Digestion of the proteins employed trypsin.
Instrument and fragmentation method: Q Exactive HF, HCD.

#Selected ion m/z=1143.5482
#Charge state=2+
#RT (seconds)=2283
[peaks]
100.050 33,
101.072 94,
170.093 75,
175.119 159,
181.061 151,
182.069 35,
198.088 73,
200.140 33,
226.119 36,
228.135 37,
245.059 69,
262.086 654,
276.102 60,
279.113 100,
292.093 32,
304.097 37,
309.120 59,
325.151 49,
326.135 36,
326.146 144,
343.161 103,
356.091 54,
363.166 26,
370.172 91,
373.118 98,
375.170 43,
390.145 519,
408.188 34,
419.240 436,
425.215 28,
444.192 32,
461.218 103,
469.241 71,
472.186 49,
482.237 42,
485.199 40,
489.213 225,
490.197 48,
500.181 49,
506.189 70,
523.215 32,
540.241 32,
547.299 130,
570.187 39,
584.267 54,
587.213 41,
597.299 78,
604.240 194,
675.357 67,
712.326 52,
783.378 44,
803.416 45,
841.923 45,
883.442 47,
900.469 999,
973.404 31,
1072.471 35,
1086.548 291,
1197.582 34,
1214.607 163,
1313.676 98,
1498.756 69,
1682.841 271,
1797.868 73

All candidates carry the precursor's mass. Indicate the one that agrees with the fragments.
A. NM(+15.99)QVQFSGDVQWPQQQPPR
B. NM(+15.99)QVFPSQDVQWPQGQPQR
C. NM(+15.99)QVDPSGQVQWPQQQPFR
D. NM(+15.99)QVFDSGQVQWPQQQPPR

Option C, NM(+15.99)QVDPSGQVQWPQQQPFR. Matched ions (b and y): 5 for A, 5 for B, 19 for C and 5 for D.

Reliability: almost certain
Peak assignments:
101.072	Imm-Q
175.119	y1
198.088	b2-CH4SO
200.140	int QV-CO
226.119	int PQ
228.135	int QV
245.059	b2-NH3
262.086	b2
276.102	int M(+15.99)Q
326.146	b3-CH4SO
343.161	int QVD
370.172	int PSGQ
373.118	b3-NH3
375.170	int M(+15.99)QV
390.145	b3
419.240	y3
425.215	b4-CH4SO
461.218	a4
469.241	int PSGQV
472.186	b4-NH3
482.237	int PQQQ
489.213	b4
490.197	int M(+15.99)QVD
540.241	b5-CH4SO
547.299	y4
587.213	b5-NH3
597.299	int PSGQVQ
604.240	b5
675.357	y5
803.416	y6
841.923	y14^2+
883.442	y7-NH3
900.469	y7
973.404	b9
1072.471	b10
1086.548	y8
1197.582	y9-NH3
1214.607	y9
1313.676	y10
1498.756	y12
1682.841	y14
1797.868	y15